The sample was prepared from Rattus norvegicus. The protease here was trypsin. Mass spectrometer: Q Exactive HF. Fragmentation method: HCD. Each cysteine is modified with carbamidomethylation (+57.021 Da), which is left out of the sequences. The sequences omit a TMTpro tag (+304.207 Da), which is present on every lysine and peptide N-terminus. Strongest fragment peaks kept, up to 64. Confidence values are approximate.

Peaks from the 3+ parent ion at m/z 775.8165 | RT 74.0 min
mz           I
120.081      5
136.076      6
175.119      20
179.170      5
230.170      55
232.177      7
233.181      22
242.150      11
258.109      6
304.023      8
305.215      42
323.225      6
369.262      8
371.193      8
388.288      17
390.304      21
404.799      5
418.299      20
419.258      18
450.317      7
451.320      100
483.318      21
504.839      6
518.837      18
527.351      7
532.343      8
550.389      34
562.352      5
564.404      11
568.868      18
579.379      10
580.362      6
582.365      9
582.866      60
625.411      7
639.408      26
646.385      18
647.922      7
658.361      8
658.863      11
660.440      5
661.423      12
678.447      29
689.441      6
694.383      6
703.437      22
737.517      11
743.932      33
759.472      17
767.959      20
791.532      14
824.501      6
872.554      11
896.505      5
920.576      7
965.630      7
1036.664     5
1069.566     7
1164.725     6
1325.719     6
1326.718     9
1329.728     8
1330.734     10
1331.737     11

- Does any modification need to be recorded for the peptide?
  Negative.

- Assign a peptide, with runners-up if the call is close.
  KVEAQLQELQVK (high, 99%)

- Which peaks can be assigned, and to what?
  y1 451.320, b5^2+ 582.866, intact tag 305.215, y2 550.389, y3 678.447, b6^2+ 639.408, b7^2+ 703.437, b3^2+ 483.318, b8^2+ 767.959, b4^2+ 518.837, y4 791.532, y3-NH3 661.423, internal QL 242.150, b1 737.517, internal LQE 371.193, b1^2+ 369.262, b3 965.630, y5 920.576, b5 1164.725, b9^2+ 824.501, internal QE 258.109, y3-H2O 660.440, b4 1036.664

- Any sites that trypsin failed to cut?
  The chain stayed uncut after K1, which makes 1.